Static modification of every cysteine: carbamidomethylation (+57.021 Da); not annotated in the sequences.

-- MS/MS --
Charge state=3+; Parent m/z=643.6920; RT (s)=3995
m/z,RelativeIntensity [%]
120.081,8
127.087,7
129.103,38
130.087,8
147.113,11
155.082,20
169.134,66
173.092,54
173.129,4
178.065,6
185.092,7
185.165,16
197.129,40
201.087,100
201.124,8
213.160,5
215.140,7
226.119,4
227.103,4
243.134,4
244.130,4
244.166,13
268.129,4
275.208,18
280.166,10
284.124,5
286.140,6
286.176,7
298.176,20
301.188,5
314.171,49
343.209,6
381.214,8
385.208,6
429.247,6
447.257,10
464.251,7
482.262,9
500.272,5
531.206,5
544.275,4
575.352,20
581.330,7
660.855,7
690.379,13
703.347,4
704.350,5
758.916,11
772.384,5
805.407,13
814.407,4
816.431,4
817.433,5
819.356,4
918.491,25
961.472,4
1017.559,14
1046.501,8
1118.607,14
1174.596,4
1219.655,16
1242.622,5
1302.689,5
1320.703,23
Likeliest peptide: AEIVPVTTTVLDDKGDKK (prob. 0.99)
Mods: none; Monoisotopic mass: 1928.0466 Da; Mass error: +3.9 ppm; Share of listed intensity explained: 77%; Bonds covered: 14 of 17; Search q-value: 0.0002; From protein: 3-ketoacyl-CoA thiolase A, peroxisomal (Acaa1a, Q921H8); Species: Mus musculus; Stretches of unproven order: A1-E2, P5-V6, G15-D16
Peak identities: 129.103 y1-18; 130.087 y1-17; 147.113 y1; 169.134 int(VP-28); 173.092 a2; 173.129 int(VT-28); 185.165 int(IV-28); 197.129 int(VP); 201.087 b2; 201.124 int(VT); 213.160 int(IV); 215.140 int(EI-28); 243.134 int(EI); 244.130 int(DK); 275.208 y2; 280.166 int(PVT-18); 286.176 a3; 298.176 int(PVT); 314.171 b3; 429.247 y4-18; 447.257 y4; 500.272 int(PVTTT); 575.352 y5; 660.855 y12^2; 690.379 y6; 758.916 y14^2; 805.407 y7; 918.491 y8; 1017.559 y9; 1118.607 y10; 1219.655 y11; 1302.689 y12-18; 1320.703 y12

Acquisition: Species: Mus musculus. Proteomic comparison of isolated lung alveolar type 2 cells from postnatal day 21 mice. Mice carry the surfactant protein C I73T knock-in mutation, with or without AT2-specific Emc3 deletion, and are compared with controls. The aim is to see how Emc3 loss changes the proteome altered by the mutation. The sample: strain: C57BL/6J; material: isolated lung alveolar type 2 cells; genotype: Sftpc I73T knock-in with Emc3 deletion in AT2 cells (I73T/CreERT;Emc3 flox/flox). Protein cleavage by trypsin. Instrument used: Q Exactive HF. Fragmentation used: HCD.